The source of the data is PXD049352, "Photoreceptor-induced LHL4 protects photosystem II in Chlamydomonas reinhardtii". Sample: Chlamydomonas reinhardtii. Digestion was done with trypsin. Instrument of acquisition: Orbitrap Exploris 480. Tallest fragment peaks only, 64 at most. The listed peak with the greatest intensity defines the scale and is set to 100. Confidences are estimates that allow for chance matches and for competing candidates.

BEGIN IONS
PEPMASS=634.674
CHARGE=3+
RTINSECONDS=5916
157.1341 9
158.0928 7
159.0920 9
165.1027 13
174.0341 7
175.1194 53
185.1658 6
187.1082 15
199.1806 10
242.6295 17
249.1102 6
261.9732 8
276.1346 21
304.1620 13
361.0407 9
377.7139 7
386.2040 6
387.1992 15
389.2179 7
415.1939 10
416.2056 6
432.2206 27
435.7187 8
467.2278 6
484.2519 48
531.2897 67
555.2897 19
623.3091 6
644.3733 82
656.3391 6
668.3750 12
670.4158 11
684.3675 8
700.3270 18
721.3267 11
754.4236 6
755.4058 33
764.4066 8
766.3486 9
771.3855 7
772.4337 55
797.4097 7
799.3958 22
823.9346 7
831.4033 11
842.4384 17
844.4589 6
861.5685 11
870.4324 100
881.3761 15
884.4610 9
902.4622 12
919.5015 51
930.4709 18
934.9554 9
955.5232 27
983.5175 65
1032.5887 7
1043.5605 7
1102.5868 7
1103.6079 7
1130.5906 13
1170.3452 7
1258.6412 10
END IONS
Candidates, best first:
1. DVDRDVVAIFQLVQER 99%
Formula: C83H136N24O27
Calculated monoisotopic mass: 1901.0007 Da
Matched intensity: 66%
Bond coverage: 11 of 15
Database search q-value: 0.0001
Protein: Ferroxidase-like protein (FOX1, Q8LL91)
Organism: Chlamydomonas reinhardtii
Order not shown by the fragments: D1-V2, D3-V6
Fragment annotation:
b8: 870.4324
y5: 644.3733
y4: 531.2897
b9: 983.5175
y6: 772.4337
y1: 175.1194
y7: 919.5015
y6-NH3: 755.4058
y3: 432.2206
a9: 955.5232
b7: 799.3958
int. FQ: 276.1346
b6: 700.3270
a8: 842.4384
a2: 187.1082
b10: 1130.5906
y2: 304.1620
b11: 1258.6412
y3-NH3: 415.1939
b8++: 435.7187
y6-H2O++: 377.7139
int. IFQ: 389.2179
y1-NH3: 158.0928
a10: 1102.5868
y8: 1032.5887
y14++: 844.4589
y6-H2O: 754.4236